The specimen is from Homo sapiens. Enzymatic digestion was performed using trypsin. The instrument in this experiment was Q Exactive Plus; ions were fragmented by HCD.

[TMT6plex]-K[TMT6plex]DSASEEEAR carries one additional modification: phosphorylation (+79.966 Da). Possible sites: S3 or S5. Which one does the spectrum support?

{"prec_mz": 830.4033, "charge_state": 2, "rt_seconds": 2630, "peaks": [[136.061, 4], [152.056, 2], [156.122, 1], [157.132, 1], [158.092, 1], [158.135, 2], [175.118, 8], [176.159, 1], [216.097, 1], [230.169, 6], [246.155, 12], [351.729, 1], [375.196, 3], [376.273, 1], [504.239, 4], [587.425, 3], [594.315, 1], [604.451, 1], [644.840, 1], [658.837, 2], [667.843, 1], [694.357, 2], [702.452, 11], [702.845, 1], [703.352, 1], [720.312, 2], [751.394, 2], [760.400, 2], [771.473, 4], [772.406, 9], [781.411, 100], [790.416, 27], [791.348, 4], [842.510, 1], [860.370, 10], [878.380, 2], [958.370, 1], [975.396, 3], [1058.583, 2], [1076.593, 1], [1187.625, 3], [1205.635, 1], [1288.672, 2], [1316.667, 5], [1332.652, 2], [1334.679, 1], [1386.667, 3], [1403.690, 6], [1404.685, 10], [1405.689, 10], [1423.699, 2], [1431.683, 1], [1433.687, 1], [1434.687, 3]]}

The modification is located at S3, i.e. [TMT6plex]-K[TMT6plex]DS[Phospho]ASEEEAR. S3 fits y6 at 720.312 and y7 at 791.348; the alternative, S5, fails to.

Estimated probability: 0.99
Assignments: 158.092 (y1-NH3) | 175.118 (y1) | 230.169 (whole tag) | 246.155 (y2) | 375.196 (y3) | 504.239 (y4) | 587.425 (b1) | 594.315 (b7-H3PO4++) | 658.837 (b8-H3PO4++) | 694.357 (b9-H3PO4++) | 702.452 (b2) | 720.312 (y6) | 771.473 (b3-H3PO4) | 781.411 (precursor-H3PO4++) | 791.348 (y7) | 842.510 (b4-H3PO4) | 860.370 (y8-H3PO4) | 975.396 (y9-H3PO4) | 1058.583 (b6-H3PO4) | 1187.625 (b7-H3PO4) | 1316.667 (b8-H3PO4)